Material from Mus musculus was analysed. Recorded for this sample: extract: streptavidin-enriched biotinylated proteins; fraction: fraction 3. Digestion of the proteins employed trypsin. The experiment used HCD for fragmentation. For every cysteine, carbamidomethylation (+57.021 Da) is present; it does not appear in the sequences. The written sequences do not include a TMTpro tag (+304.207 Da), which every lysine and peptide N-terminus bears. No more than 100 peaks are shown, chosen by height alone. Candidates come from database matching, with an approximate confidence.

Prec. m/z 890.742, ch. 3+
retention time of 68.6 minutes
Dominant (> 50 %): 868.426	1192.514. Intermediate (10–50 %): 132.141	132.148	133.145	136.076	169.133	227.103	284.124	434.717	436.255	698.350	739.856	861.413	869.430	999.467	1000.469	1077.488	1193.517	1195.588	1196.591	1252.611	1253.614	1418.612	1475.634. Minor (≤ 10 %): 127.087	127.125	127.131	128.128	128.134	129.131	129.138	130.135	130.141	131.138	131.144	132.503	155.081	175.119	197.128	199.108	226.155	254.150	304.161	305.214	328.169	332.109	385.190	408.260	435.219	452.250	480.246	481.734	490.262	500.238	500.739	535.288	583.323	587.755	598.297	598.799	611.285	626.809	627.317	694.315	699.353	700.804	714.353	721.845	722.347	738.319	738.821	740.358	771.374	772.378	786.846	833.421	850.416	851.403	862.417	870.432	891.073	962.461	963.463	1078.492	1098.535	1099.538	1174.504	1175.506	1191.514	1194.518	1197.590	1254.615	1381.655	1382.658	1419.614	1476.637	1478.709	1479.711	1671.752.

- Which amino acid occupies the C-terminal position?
  R, that is, arginine.

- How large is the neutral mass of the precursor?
  Neutral mass: 2669.204 Da; formula: (m/z − 1.00728) × 3.

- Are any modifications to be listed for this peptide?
  No modifications to list.

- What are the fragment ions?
  175.119 y1 +R | 304.161 y2 +E | 490.262 y4 +SV | 627.317 y5 +H | 714.353 y6 +S | 771.374 y7 +G | 868.426 y8 +P | 434.717 y8++ | 999.467 y9 +M | 500.238 y9++ | 1098.535 y10 +V | 1195.588 y11 +P | 598.297 y11++ | 1252.611 y12 +G | 626.809 y12++ | 1381.655 y13 +E | 1478.709 y14 +P | 739.856 y14++ | 436.255 b1 +M | 583.323 b2 +F | 698.350 b3 +D | 861.413 b4 +Y | 962.461 b5 +T | 1077.488 b6 +D | 1192.514 b7 +D | 1418.612 b9 +PE | 1475.634 b10 +G | 1671.752 b12 +PV | 850.416 y8-H2O | 851.403 y8-NH3 | 1174.504 b7-H2O | 408.260 a1 | 833.421 a4 | 127.087 internal GP-CO | 155.081 internal GP | 169.133 internal PV-CO | 197.128 internal PV | 199.108 internal PE-CO | 227.103 internal PE | 254.150 internal GPV | 284.124 internal PEG | 328.169 internal PVM | 332.109 internal TDD | 385.190 internal GPVM | 480.246 internal PEGPV | 611.285 internal PEGPVM | 136.076 immonium Y | 305.214 cleaved tag | 127.125 reporter | 127.131 reporter | 128.128 reporter | 128.134 reporter | 129.131 reporter | 129.138 reporter | 130.135 reporter | 130.141 reporter | 131.138 reporter | 131.144 reporter | 132.141 reporter | 132.148 reporter | 133.145 reporter | 435.219 y8++ M+1 | 500.739 y9++ M+1 | 598.799 y11++ M+1 | 699.353 b3 M+1 | 740.358 y14++ M+1 | 772.378 y7 M+1 | 862.417 b4 M+1 | 869.430 y8 M+1 | 870.432 y8 M+2 | 963.463 b5 M+1 | 1000.469 y9 M+1 | 1078.492 b6 M+1 | 1099.538 y10 M+1 | 1175.506 b7-H2O M+1 | 1193.517 b7 M+1 | 1194.518 b7 M+2 | 1196.591 y11 M+1 | 1197.590 y11 M+2 | 1253.614 y12 M+1 | 1254.615 y12 M+2 | 1382.658 y13 M+1 | 1419.614 b9 M+1 | 1476.637 b10 M+1 | 1479.711 y14 M+1

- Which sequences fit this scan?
  1. MFDYTDDPEGPVMPGSHSVER: confident

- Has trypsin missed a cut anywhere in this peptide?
  No site was missed.

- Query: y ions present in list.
  y1, y2, y4, y5, y6, y7, y8, y9, y10, y11, y12, y13 and y14.

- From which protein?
  Nuclear cap-binding protein subunit 1 (Ncbp1, Q3UYV9), residues 291 to 311.